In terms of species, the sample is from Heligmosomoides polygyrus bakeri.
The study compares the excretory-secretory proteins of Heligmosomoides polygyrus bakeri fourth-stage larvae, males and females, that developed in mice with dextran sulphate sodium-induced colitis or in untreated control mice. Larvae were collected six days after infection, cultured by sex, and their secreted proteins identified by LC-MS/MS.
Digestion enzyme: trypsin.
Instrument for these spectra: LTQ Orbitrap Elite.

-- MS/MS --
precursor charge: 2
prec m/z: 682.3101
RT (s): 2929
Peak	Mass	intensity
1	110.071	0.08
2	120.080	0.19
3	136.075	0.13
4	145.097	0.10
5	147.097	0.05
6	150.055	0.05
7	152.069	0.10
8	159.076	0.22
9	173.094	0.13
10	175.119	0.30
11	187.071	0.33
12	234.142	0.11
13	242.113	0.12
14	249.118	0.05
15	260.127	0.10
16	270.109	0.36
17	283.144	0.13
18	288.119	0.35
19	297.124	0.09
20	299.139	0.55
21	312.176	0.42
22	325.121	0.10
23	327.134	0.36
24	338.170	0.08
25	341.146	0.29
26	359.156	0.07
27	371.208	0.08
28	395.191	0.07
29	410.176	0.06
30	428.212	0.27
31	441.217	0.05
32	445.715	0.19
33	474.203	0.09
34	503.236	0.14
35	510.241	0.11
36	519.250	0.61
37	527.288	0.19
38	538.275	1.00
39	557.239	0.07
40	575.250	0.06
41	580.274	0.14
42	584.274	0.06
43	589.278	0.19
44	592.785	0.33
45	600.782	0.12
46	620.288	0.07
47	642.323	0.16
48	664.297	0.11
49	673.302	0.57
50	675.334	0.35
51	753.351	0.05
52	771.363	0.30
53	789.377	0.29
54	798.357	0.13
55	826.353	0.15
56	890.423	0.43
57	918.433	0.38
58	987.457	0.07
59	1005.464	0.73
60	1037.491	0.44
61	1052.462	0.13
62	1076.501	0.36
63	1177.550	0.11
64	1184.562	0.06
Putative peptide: DATASFEDVGHSK
Estimated confidence: 99%
PTMs: none
Molecular formula: C57H86N16O23
Precursor mass error: +0.3 ppm
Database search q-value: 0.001
Measured neutral mass: 1362.606 Da
Residues whose order the peaks leave open: D1-A2, D8-G10, S12-K13
Marked peaks:
234.142,y2
371.208,y3
642.323,y6
771.363,y7
918.433,y8
1005.464,y9
503.236,y9^2
1076.501,y10
1177.550,y11
589.278,y11^2
187.071,b2
288.119,b3
359.156,b4
753.351,y7-H2O
987.457,y9-H2O
580.274,y11-H2O^2
270.109,b3-H2O
341.146,b4-H2O
575.250,b6-H2O
159.076,a2
260.127,a3
673.302,precursor-H2O^2
145.097,int(AT-CO)
173.094,int(AT)
110.071,Imm-H
120.080,Imm-F